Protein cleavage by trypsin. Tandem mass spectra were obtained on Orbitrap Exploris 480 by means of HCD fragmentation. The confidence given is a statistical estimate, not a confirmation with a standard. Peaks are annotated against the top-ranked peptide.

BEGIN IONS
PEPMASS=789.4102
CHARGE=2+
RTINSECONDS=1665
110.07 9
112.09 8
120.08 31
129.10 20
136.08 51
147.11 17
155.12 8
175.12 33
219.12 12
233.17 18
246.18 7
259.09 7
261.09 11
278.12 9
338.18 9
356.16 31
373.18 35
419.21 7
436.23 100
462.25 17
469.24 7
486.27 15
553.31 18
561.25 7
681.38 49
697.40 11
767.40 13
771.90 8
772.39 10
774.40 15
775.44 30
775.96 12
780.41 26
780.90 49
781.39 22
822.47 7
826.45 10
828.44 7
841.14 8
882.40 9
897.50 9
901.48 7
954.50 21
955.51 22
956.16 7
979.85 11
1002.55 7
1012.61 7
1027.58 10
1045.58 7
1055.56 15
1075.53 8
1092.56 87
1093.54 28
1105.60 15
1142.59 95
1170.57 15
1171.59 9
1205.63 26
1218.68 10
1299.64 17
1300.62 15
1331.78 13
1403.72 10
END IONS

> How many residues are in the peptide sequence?
Residues: 13.

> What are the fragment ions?
| m/z | ion |
|---|---|
| 175.12 | y1 +R |
| 436.23 | y3 +FN |
| 1092.56 | y9 |
| 1205.63 | y10 +I |
| 681.38 | y11^2 +R |
| 373.18 | b3 +SER |
| 486.27 | b4 +I |
| 1027.58 | b9 |
| 1142.59 | b10 +D |
| 1403.72 | b12 +FN |
| 419.21 | y3-NH3 |
| 1075.53 | y9-NH3 |
| 356.16 | b3-NH3 |
| 469.24 | b4-NH3 |
| 780.41 | p-H2O^2 |
| 780.90 | p-NH3^2 |
| 112.09 | Imm-R-NH3 |
| 120.08 | Imm-F |

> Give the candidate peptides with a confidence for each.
{"SERIPLTVMDFNR": "very high, 99%"}

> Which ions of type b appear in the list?
b3, b4, b9, b10 and b12.

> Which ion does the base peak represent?
The m/z 436.23 peak is y3, meaning the last 3 residues (FNR), charge 1+.

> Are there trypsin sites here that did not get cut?
Missed cleavages: 1; C-terminal to R3.